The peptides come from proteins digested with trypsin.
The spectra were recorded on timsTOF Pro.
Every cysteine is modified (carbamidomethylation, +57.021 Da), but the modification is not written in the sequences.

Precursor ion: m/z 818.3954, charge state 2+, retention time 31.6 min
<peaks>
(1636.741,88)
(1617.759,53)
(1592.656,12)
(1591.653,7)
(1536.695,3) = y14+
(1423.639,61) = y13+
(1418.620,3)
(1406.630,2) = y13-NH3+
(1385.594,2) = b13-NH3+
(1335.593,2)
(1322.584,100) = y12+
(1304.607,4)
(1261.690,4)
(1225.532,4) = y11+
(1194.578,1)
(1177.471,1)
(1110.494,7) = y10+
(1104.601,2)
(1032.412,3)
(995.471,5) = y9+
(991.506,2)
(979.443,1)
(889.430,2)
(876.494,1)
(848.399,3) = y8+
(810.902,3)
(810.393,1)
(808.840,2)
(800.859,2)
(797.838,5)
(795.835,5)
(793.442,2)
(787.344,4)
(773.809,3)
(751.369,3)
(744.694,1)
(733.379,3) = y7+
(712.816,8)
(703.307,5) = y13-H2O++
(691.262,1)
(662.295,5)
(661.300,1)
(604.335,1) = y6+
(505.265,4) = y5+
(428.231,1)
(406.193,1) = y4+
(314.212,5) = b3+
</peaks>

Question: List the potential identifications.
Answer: VLTPDN[Deamidated]FDEVVDGSK (confidence 99%)

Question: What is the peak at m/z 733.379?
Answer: m/z: 733.379 | Ion: y7+ | Description: the last 7 residues (EVVDGSK), charge 1+

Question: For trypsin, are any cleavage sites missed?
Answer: It has none.

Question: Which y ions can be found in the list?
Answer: y4, y5, y6, y7, y8, y9, y10, y11, y12, y13 and y14.

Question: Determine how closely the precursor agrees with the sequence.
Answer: The calculated m/z is 818.3911, so the error is +5.3 ppm.